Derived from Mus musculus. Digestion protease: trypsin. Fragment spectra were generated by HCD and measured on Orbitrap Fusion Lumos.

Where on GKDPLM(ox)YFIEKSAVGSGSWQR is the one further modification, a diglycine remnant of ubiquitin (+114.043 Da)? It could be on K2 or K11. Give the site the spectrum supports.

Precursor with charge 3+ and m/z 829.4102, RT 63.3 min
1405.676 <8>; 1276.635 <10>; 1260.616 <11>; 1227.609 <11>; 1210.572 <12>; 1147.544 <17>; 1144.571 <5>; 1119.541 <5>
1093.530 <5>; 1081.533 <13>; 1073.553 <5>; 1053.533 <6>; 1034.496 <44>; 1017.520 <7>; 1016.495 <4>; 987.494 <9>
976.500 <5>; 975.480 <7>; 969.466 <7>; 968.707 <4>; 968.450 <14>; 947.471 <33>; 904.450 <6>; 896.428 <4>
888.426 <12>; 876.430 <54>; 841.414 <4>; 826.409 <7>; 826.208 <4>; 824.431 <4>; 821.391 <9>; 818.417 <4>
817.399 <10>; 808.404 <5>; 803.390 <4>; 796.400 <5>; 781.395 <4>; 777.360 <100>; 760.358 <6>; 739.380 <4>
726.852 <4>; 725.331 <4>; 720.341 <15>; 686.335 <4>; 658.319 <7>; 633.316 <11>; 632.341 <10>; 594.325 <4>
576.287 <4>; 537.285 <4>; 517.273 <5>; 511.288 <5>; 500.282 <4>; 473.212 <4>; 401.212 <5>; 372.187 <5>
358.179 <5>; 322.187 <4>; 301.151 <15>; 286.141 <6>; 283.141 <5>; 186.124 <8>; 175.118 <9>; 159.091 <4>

Ion evidence (b3 at 301.151, b8 at 968.450 and b9 at 1081.533) fits K11, not K2. The modified residue is K11: GKDPLM(ox)YFIEK(gg)SAVGSGSWQR.

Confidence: 0.99
Ion assignments: imm. W = 159.091; y1 = 175.118; b2 = 186.124; b3-H2O = 283.141; b3 = 301.151; internal-PLM(ox) = 358.179; internal-EK(gg) = 372.187; internal-K(gg)SA = 401.212; internal-K(gg)SAV = 500.282; b5 = 511.288; y4 = 576.287; b6-CH4SO = 594.325; internal-FIEK(gg) = 632.341; y5 = 633.316; b6 = 658.319; y6 = 720.341; b11 2+ = 726.852; y7 = 777.360; internal-PLM(ox)YFI = 781.395; b7 = 821.391; y8 = 876.430; b8-CH4SO = 904.450; y9 = 947.471; b8 = 968.450; y10-H2O = 1016.495; y10 = 1034.496; a9 = 1053.533; b9 = 1081.533; y18 2+ = 1093.530; b20-H2O 2+ = 1147.544; b10 = 1210.572; y11 = 1276.635; y12 = 1405.676